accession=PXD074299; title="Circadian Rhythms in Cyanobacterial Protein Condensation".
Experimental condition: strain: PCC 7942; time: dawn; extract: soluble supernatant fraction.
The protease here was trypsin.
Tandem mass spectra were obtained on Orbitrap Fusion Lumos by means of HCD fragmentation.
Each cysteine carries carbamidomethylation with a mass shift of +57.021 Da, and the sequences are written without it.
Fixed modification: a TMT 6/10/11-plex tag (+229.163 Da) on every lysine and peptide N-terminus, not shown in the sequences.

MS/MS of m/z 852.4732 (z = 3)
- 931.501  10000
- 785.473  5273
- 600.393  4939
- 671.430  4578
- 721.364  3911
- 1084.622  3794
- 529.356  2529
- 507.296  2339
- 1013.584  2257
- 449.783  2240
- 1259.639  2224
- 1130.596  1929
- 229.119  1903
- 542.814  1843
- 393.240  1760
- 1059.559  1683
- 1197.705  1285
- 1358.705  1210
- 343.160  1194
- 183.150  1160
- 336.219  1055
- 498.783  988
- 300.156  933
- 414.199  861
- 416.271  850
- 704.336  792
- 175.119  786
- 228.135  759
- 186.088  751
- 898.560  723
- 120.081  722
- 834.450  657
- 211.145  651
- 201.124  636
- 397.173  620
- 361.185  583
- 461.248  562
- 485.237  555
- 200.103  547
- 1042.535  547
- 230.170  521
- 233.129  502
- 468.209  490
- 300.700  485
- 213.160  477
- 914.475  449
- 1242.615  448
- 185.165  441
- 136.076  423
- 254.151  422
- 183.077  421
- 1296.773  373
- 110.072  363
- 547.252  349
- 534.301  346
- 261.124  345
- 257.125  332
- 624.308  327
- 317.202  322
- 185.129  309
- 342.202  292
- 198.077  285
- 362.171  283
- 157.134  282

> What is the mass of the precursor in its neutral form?
2554.398 Da, found by subtracting 1.00728 from the m/z and multiplying the difference by 3.

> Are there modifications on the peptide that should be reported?
None.

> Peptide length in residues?
Number of residues: 22.

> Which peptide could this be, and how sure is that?
SVLAANLDALVEAQPLPYTNAR (0.99)

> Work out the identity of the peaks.
931.501 (y8) | 785.473 (b6) | 600.393 (b4) | 671.430 (b5) | 721.364 (y6) | 1084.622 (b9) | 529.356 (b3) | 1013.584 (b8) | 1259.639 (y11) | 1130.596 (y10) | 229.119 (internal LD) | 1059.559 (y9) | 1197.705 (b10) | 1358.705 (y12) | 343.160 (internal NLD) | 183.150 (internal PL-CO) | 300.156 (internal LDA) | 414.199 (internal ANLD) | 416.271 (b2) | 704.336 (y6-NH3) | 175.119 (y1) | 228.135 (internal NL) | 186.088 (internal AN) | 898.560 (b7) | 834.450 (y7) | 211.145 (internal PL) | 201.124 (internal LD-CO) | 361.185 (y6^2+) | 461.248 (y4) | 200.103 (internal AQ) | 1042.535 (y9-NH3) | 230.170 (whole tag) | 233.129 (internal PY-CO) | 213.160 (internal VL) | 914.475 (y8-NH3) | 1242.615 (y11-NH3) | 185.165 (internal VL-CO) | 136.076 (imm Y) | 1296.773 (b11) | 547.252 (internal PYTNA) | 261.124 (internal PY) | 257.125 (internal AAN) | 624.308 (y5) | 317.202 (b1) | 185.129 (internal LA) | 342.202 (internal LVE) | 362.171 (internal PYT) | 157.134 (internal LA-CO)

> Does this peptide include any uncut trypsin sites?
There are none.